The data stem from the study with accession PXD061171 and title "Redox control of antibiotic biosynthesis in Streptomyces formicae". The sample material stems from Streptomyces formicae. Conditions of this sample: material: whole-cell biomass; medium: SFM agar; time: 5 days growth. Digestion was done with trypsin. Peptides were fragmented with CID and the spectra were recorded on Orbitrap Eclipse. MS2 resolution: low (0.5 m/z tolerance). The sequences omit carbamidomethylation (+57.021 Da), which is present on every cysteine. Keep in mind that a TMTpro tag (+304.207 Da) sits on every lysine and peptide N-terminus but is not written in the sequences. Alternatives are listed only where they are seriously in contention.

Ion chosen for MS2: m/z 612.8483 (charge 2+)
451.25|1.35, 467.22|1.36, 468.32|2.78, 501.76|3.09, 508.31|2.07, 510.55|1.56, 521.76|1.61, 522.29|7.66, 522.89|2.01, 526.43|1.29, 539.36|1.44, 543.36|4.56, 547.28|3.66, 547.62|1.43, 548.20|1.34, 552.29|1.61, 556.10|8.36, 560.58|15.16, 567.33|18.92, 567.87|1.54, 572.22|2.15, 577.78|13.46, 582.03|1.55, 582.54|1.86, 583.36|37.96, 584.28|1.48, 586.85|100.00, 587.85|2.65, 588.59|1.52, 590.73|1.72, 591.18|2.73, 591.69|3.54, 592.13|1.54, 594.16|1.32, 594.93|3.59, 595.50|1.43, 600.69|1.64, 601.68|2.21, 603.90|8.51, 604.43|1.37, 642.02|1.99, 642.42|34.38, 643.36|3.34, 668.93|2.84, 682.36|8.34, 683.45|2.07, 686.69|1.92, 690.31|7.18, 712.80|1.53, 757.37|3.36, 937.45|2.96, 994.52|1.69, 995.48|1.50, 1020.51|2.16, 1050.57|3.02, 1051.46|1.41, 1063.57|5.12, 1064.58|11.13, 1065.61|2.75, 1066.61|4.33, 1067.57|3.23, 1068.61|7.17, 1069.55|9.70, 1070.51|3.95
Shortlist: {"YDVPGTLR": "confident, 99%"}
Mods: only the fixed ones
Error: -1.2 ppm
Matched intensity: 28%
Bond coverage: 5 of 7
Species: Streptomyces formicae
Observed mass: 1223.682 Da
Order not shown by the fragments: P4-T6
Fragment annotation:
- 468.32: b1
- 543.36: y5
- 583.36: b2
- 584.28: b2 M+1
- 603.90: p-H2O++
- 642.42: y6
- 643.36: y6 M+1
- 682.36: b3
- 683.45: b3 M+1
- 757.37: y7
- 937.45: b6
- 1050.57: b7
- 1051.46: b7 M+1